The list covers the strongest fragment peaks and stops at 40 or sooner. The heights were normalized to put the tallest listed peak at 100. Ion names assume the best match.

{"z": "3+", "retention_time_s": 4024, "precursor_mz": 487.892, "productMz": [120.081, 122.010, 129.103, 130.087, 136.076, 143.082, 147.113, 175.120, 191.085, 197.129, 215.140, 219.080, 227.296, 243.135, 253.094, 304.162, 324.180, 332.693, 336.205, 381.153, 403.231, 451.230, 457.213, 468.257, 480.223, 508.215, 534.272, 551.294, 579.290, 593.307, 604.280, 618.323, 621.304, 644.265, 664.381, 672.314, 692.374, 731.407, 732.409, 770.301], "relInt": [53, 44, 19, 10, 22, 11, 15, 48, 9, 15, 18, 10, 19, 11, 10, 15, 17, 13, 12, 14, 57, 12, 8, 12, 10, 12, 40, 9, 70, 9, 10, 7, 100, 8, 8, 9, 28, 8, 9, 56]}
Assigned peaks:
621.304: y5
579.290: b5
403.231: y3
770.301: y6
175.120: y1
534.272: y4
692.374: b6
304.162: y2
381.153: int. HDQ
336.205: b3
451.230: b4
604.280: y5-NH3
480.223: int. VHDQ
219.080: int. SM
253.094: int. HD
191.085: int. SM-CO
551.294: a5
664.381: a6
Assignment: VVHDQLC[+45.9877]SMVER
P(correct): 0.99
PTMs: methylthio (MMTS) blocking on C7
Chemical formula: C59H100N18O19S3
Monoisotopic mass: 1460.6574 Da
Share of listed intensity explained: 60%
Bonds covered: 9 of 11
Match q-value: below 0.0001
Measured neutral mass: 1460.654 Da
Stretches of unproven order: V1-H3

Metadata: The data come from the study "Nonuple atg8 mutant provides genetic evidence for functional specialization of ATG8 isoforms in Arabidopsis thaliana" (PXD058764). The biological source of the sample is Arabidopsis thaliana. The enzyme used for digestion was trypsin. How were the spectra acquired? On Orbitrap Exploris 480, using HCD.